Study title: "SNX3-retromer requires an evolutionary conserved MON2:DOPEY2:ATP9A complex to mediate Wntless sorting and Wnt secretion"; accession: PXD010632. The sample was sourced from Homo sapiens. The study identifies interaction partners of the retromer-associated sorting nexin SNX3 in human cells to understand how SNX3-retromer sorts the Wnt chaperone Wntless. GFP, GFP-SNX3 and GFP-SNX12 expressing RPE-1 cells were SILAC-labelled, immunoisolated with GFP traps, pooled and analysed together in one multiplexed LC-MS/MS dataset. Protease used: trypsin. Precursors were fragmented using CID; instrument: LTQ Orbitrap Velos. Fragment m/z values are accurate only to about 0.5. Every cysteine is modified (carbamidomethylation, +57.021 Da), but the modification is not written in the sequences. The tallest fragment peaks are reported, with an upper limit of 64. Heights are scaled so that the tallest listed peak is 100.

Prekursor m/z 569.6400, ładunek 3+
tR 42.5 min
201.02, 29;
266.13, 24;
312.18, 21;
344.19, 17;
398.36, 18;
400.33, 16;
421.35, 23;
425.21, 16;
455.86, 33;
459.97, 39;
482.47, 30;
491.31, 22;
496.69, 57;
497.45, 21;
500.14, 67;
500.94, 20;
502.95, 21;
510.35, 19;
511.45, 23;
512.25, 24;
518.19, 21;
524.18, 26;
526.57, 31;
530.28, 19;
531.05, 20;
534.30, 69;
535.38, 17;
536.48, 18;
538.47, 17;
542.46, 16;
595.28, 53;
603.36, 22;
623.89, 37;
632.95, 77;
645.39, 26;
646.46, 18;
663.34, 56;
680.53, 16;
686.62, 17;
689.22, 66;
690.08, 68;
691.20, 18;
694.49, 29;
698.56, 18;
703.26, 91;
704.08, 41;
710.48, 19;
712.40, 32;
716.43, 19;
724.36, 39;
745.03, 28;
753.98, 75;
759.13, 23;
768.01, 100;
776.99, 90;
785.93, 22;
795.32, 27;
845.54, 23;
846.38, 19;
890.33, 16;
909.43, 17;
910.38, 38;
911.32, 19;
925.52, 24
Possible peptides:
1. EAELK(+8)EAEK(+8)ELHEK(+8) | 99%
Formula: C54[13C]18H119N13[15N]6O27; Stretches of unproven order: E1-A2, K5-E6, A7-E8
Ion assignments:
201.02, 29 = b2;
266.13, 24 = y2-H2O;
312.18, 21 = b3-H2O;
344.19, 17 = n/a;
398.36, 18 = n/a;
400.33, 16 = y6++;
421.35, 23 = y3;
425.21, 16 = b4-H2O;
455.86, 33 = n/a;
459.97, 39 = y11+++;
482.47, 30 = n/a;
491.31, 22 = n/a;
496.69, 57 = n/a;
497.45, 21 = n/a;
500.14, 67 = y8++;
500.94, 20 = n/a;
502.95, 21 = n/a;
510.35, 19 = n/a;
511.45, 23 = n/a;
512.25, 24 = n/a;
518.19, 21 = n/a;
524.18, 26 = n/a;
526.57, 31 = n/a;
530.28, 19 = n/a;
531.05, 20 = n/a;
534.30, 69 = y4;
535.38, 17 = y4 iso1;
536.48, 18 = n/a;
538.47, 17 = n/a;
542.46, 16 = n/a;
595.28, 53 = n/a;
603.36, 22 = n/a;
623.89, 37 = n/a;
632.95, 77 = y10++;
645.39, 26 = y5-H2O;
646.46, 18 = n/a;
663.34, 56 = y5;
680.53, 16 = n/a;
686.62, 17 = n/a;
689.22, 66 = y11++;
690.08, 68 = n/a;
691.20, 18 = n/a;
694.49, 29 = n/a;
698.56, 18 = n/a;
703.26, 91 = n/a;
704.08, 41 = n/a;
710.48, 19 = n/a;
712.40, 32 = b12++;
716.43, 19 = n/a;
724.36, 39 = n/a;
745.03, 28 = n/a;
753.98, 75 = y12++;
759.13, 23 = n/a;
768.01, 100 = n/a;
776.99, 90 = b13++;
785.93, 22 = n/a;
795.32, 27 = n/a;
845.54, 23 = n/a;
846.38, 19 = n/a;
890.33, 16 = n/a;
909.43, 17 = n/a;
910.38, 38 = n/a;
911.32, 19 = n/a;
925.52, 24 = n/a